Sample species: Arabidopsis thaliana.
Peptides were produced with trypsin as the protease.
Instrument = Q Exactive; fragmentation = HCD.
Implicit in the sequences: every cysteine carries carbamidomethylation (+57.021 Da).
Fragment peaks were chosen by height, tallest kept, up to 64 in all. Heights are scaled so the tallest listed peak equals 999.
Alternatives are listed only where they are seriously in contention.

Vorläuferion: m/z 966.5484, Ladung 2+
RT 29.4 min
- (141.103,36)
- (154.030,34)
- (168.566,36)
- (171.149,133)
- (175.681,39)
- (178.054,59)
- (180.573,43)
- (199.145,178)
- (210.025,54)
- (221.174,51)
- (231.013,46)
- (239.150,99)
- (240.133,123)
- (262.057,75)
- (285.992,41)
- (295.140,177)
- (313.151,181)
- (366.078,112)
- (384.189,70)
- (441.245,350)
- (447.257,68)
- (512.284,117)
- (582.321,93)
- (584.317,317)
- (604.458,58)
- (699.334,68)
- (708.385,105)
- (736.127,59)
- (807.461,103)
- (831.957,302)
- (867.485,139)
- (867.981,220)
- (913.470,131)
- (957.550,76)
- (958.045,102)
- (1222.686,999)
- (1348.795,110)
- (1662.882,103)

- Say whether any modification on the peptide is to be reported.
  Negative.

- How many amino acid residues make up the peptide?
  18 residues.

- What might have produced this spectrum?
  {"VVAPSQKPVITIDHQATK": 0.99}

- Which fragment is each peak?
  {"447.257": "y4", "584.317": "y5", "699.334": "y6", "913.470": "y8", "1222.686": "y11", "831.957": "y15++", "867.485": "y16++", "199.145": "b2", "582.321": "b6", "807.461": "b8", "1348.795": "b13", "171.149": "a2", "957.550": "precursor-H2O++", "958.045": "precursor-NH3++", "295.140": "int(PSQ-H2O)", "313.151": "int(PSQ)", "384.189": "int(APSQ)", "441.245": "int(PSQK)", "867.981": "y16++ iso1"}

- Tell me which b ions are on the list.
  b2, b6, b8 and b13.

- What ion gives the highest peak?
  Identity of m/z 1222.686: y11 - the last 11 residues (PVITIDHQATK), charge 1+.